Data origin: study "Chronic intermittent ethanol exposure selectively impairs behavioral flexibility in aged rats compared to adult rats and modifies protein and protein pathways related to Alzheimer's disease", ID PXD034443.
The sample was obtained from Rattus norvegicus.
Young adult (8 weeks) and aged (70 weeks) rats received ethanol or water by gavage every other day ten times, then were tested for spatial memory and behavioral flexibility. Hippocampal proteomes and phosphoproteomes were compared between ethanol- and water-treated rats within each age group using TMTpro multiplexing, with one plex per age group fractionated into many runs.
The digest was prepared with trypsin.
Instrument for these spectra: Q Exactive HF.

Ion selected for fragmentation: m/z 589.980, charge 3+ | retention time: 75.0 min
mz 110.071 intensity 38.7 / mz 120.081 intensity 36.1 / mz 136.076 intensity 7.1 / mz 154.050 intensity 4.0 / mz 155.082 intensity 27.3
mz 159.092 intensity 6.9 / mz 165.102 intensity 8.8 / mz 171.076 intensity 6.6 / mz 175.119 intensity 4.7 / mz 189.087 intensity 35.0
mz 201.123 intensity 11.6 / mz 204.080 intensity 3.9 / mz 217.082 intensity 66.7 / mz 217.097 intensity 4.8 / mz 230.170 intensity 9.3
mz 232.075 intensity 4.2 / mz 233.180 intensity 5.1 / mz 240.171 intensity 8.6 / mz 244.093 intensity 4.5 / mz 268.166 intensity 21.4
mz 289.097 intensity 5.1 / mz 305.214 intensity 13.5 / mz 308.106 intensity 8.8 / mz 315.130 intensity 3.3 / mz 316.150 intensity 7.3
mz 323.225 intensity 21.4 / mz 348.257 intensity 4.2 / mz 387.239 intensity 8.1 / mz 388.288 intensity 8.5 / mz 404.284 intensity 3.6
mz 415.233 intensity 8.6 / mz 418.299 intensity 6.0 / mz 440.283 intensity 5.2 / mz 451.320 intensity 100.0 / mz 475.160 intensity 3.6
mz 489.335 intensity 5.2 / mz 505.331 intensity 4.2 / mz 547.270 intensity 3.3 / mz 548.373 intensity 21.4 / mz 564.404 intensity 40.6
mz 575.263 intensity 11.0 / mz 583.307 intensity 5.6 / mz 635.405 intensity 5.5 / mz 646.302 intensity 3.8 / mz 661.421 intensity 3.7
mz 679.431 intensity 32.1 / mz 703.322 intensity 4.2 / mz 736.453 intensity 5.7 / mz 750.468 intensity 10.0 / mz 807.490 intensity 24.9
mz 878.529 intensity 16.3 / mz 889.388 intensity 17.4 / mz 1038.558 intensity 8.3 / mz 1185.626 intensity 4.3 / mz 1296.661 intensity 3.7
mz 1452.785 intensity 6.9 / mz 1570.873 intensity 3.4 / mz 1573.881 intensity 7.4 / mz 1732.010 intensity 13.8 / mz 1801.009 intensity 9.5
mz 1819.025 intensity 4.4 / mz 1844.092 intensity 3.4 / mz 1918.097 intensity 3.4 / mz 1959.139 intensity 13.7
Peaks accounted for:
| m/z | ion |
|---|---|
| 451.320 | y1 +K[+304.2071] |
| 564.404 | y2 +L |
| 679.431 | y3 +D |
| 750.468 | y4 +A |
| 807.490 | y5 +G |
| 878.529 | y6 +A |
| 1038.558 | y7 +C[+57.0215] |
| 1185.626 | y8 +F |
| 1452.785 | y11 +PGI |
| 217.082 | b2 +SE |
| 316.150 | b3 +V |
| 583.307 | b6 +PGI |
| 661.421 | y3-H2O |
| 189.087 | a2 |
| 155.082 | internal-PG |
| 204.080 | internal-C[+57.0215]A-CO |
| 232.075 | internal-C[+57.0215]A |
| 244.093 | internal-GAD |
| 268.166 | internal-PGI |
| 289.097 | internal-C[+57.0215]AG |
| 308.106 | internal-FC[+57.0215] |
| 315.130 | internal-AGAD |
| 415.233 | internal-PGIF |
| 575.263 | internal-PGIFC[+57.0215] |
| 646.302 | internal-PGIFC[+57.0215]A |
| 120.081 | F immonium |
| 305.214 | whole tag |
Assignment: SEVPGIFC[+57.0215]AGADLK[+304.2071] (prob. 0.99)
Elemental formula: C72[13C]7H127N17[15N]2O24S
Intensity explained: 63%